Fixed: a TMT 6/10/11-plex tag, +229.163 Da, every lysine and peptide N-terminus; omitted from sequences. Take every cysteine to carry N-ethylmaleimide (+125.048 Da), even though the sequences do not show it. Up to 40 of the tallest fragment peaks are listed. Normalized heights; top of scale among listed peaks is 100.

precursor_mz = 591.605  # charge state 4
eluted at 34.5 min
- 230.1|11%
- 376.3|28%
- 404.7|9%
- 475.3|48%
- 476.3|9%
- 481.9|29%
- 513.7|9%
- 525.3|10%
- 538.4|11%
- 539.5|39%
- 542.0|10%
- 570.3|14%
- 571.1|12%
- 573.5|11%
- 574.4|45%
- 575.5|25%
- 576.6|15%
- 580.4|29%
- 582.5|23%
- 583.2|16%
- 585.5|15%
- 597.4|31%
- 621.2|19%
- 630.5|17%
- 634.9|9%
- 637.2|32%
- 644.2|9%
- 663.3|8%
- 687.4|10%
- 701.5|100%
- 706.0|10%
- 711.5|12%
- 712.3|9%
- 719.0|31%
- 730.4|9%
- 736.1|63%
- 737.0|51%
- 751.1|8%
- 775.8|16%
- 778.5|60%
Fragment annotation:
376.3	y1 +K
475.3	y2 +V
574.4	y3 +V
711.5	y4 +H
481.9	y7^2+ +PGP
644.2	y10^2+ +PVQ
539.5	b4^2+
701.5	b7^2+ +PVQ
778.5	b9^2+ +PG
597.4	b11^3+ +PH
476.3	y2 13C
Putative peptide: CVYKPVQPGPHVVK - 99%
Mods: only the fixed ones; Intensity explained: 45%; Backbone bonds with an ion: 7 of 13; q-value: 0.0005; Protein: Filamin-B (Flnb, Q80X90); Protein positions: 416-429; Precursor neutral mass: 2362.391 Da

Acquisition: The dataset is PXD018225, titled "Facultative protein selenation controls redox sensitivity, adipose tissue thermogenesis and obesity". Sample origin: Mus musculus. enzyme=trypsin. Tandem mass spectra were obtained on LTQ Orbitrap Velos by means of CID fragmentation. Expect fragment mass errors of up to 0.5 m/z.